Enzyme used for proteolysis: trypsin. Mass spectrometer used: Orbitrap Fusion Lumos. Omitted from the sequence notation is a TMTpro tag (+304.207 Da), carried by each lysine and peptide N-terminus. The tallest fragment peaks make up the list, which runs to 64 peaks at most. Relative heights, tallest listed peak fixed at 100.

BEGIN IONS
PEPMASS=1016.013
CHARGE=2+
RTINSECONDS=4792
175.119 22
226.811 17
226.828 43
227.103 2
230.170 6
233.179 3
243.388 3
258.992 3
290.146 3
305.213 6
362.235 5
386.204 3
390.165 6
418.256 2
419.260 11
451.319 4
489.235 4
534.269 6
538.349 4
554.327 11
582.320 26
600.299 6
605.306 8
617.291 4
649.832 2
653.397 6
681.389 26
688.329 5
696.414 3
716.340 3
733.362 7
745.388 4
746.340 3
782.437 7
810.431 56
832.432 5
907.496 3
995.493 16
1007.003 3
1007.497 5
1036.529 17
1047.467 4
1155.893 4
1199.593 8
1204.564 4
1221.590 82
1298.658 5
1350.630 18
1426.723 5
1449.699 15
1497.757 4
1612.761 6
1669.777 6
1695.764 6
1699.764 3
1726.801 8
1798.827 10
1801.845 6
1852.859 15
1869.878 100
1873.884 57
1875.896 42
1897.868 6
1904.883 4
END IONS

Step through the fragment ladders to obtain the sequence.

Charge 2+ and m/z 1016.013 put the neutral mass of the precursor at 2030.011 Da.

The y ions, taken from the C-terminus, build up from water plus a proton (19.018):
y1 175.119: +156.101 = R
y2 290.146: +115.027 = D
y4 534.269: +244.123 = a mass that would fit F + P, or L/I + M
y5 605.306: +71.037 = A
y6 733.362: +128.056 = Q
y7 832.432: +99.070 = V
y8 995.493: +163.061 = Y
y10 1221.590: +226.097 = a mass that would fit E + P
y11 1350.630: +129.040 = E
y12 1449.699: +99.069 = V
y13 1612.761: +163.062 = Y
y14 1669.777: +57.016 = G
Taking the last y ion from MH+ leaves 361.24 = G with the terminal +304.21

Take a proton (1.007) as the start and read the b series from the N-terminus:
b1 362.235: +361.228 = G with the terminal +304.21
b2 419.260: +57.025 = G
b3 582.320: +163.060 = Y
b4 681.389: +99.069 = V
b5 810.431: +129.042 = E
b7 1036.529: +226.098 = a mass that would fit E + P
b8 1199.593: +163.064 = Y
b9 1298.658: +99.065 = V
b10 1426.723: +128.065 = Q
b11 1497.757: +71.034 = A

Result: GGYVE<gap 226.098>YVQA<gap 244.123>DR, incomplete where a mass is shown.

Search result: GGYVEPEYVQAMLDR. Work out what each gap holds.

PE accounts for the 226.098 gap (calc. 226.095).
ML accounts for the 244.123 gap (calc. 244.125).
The whole peptide comes to 2030.010 Da, against 2030.011 measured.

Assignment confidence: 0.99
Fragment matches: {"y1": 175.12, "y2": 290.15, "y4": 534.27, "y5": 605.31, "y6": 733.36, "y7": 832.43, "y8": 995.49, "y10": 1221.59, "y11": 1350.63, "y12": 1449.70, "y13": 1612.76, "y14": 1669.78, "b1": 362.24, "b2": 419.26, "b3": 582.32, "b4": 681.39, "b5": 810.43, "b7": 1036.53, "b8": 1199.59, "b9": 1298.66, "b10": 1426.72, "b11": 1497.76, "y3-NH3": 386.20, "y6-NH3": 716.34, "y10-NH3": 1204.56, "a3": 554.33, "a4": 653.40, "a5": 782.44, "precursor-H2O^2": 1007.00, "precursor-NH3^2": 1007.50, "internal EP": 227.10, "internal PEY": 390.17, "internal YVEP": 489.24, "internal PEYVQ": 617.29, "internal PEYVQA": 688.33, "whole tag": 305.21}